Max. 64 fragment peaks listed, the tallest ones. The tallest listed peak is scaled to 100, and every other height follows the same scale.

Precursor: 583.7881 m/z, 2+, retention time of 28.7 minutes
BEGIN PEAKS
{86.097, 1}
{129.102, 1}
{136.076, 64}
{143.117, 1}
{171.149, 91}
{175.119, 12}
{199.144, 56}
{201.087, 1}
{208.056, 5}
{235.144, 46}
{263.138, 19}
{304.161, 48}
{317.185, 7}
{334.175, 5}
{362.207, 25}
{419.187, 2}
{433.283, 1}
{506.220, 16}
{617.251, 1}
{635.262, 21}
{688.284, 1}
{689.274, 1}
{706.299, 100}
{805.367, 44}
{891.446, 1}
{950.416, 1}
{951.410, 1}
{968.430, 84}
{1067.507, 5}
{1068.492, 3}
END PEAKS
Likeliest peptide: VVYVAESDER [99%]
Modified residues: none
Formula: C50H79N13O19
Calculated mass: 1165.5615 Da
Precursor error: +0.1 ppm
Backbone bonds with an ion: 9 of 9
Precursor neutral mass: 1165.562 Da
Assignments:
706.299,y6
171.149,a2
968.430,y8
136.076,immonium Y
199.144,b2
304.161,y2
235.144,internal-VY-28
805.367,y7
362.207,b3
635.262,y5
263.138,internal-VY
506.220,y4
175.119,y1
1067.507,y9
334.175,internal-YVA
419.187,y3
617.251,y5-18
201.087,internal-AE
689.274,y6-17
688.284,y6-18
951.410,y8-17
950.416,y8-18

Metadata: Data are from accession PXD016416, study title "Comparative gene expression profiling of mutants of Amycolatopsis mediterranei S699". The analysed material came from Amycolatopsis mediterranei S699. Sample details: material: cells. Proteins were cut into peptides with trypsin. Data acquired on Q Exactive.